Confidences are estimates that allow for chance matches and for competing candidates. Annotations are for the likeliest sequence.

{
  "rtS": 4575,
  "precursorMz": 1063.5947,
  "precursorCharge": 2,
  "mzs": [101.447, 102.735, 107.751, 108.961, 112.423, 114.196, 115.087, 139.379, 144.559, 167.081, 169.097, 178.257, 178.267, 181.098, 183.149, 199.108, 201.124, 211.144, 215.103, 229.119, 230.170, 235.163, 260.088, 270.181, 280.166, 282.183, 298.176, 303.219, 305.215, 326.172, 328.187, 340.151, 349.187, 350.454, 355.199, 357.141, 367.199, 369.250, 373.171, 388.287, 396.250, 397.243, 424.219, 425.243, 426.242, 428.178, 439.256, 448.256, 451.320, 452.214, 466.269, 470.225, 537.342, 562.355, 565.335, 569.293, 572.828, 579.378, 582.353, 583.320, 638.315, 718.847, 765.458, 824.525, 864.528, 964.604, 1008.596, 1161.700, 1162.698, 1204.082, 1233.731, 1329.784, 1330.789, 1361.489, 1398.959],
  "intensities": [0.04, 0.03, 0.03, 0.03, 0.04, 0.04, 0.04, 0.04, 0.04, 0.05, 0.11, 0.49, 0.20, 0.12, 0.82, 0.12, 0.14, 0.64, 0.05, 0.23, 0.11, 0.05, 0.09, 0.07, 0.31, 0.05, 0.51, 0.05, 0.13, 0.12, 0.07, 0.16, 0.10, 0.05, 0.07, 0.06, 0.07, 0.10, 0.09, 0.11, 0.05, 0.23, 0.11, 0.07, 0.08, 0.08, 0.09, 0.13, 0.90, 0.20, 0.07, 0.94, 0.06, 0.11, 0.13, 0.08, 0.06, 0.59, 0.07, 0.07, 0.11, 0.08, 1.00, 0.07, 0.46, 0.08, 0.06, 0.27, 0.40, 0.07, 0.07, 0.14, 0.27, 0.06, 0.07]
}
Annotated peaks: a2 (201.124), b2 (229.119), internal-SGD (260.088), internal-PIS-H2O (280.166), internal-PIS (298.176), whole tag (305.215), b3 (328.187), internal-PISG (355.199), internal-SGDP (357.141), internal-PAPT (367.199), internal-ISGD (373.171), a4 (397.243), b4 (425.243), y1 (451.320), internal-PAPTV (466.269), internal-PISGD (470.225), y2-NH3 (562.355), internal-PAPTVV (565.335), y2 (579.378), internal-PTVVW (583.320), y3 (765.458), y4 (864.528), y7 (1161.700), y9 (1329.784)
Ranking:
- LDVPISGDPAPTVVWQK[TMTpro] 99%
Molecular formula: C92[13C]7H157N21[15N]2O28 | Monoisotopic mass: 2125.1744 Da | Matched intensity: 52% | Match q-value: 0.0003 | Protein's organism: Mus musculus | Precursor neutral mass: 2125.175 Da

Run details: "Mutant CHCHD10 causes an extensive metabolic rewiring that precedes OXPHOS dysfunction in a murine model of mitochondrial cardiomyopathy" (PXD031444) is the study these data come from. Material from Mus musculus was analysed. Sample details: material: heart. Digestion was done with trypsin. Instrument: Orbitrap Fusion Lumos (fragmentation by HCD).